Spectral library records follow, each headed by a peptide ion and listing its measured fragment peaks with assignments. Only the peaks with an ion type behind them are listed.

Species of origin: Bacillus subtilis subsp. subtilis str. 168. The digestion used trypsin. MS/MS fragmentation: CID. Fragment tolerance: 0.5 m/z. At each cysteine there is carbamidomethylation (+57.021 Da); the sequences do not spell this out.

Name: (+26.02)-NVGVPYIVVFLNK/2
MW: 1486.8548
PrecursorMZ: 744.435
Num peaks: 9
240.10 51 b2
297.15 121 b3
368.21 44 a4
396.23 194 b4
735.62 22 prec-H2O²⁺
1092.73 999 y9
1093.61 14 y9 M+1
1191.92 23 y10
1248.80 85 y11
Est. probability: 0.90

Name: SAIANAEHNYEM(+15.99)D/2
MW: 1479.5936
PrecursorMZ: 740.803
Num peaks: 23
281.01 124 y2
343.15 51 b4
392.18 54 y3-H2O
410.02 76 y3
511.23 88 b6-NH3
573.26 60 y4
605.30 76 y10²⁺
657.50 124 b7
661.94 153 y11²⁺
665.53 372 b12-H2O²⁺
674.38 999 b12²⁺
794.41 59 b8
824.34 68 y6
908.34 92 b9
953.39 82 y7
1024.44 90 y8
1054.49 60 b10-NH3
1071.50 361 b10
1072.49 63 b10 M+1
1138.54 134 y9
1200.58 585 b11
1201.56 116 b11 M+1
1209.48 112 y10
Est. probability: 0.99